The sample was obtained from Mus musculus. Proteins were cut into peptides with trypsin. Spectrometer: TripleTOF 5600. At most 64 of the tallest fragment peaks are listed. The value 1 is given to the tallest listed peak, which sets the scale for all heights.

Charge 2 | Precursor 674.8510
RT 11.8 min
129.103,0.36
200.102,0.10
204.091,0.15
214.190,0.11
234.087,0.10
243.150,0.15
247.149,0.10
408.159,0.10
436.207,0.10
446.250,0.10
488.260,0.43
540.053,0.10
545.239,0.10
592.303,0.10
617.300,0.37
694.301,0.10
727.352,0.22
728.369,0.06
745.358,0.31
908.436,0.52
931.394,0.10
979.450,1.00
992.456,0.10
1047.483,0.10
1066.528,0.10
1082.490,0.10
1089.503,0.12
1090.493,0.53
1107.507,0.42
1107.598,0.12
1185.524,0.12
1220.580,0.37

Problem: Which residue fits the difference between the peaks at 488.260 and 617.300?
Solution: The step is 129.040; glutamate (E) has residue mass 129.043 and matches it.

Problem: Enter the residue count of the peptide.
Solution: Residue count: 11.

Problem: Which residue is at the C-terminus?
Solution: Arginine, R.

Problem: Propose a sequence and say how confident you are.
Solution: KLQAYQEGQQR - 99%

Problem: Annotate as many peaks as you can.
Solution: 200.102 = internal QA; 214.190 = a2; 488.260 = y4; 617.300 = y5; 727.352 = y6-H2O; 745.358 = y6; 908.436 = y7; 979.450 = y8; 1089.503 = y9-H2O; 1090.493 = y9-NH3; 1107.507 = y9; 1220.580 = y10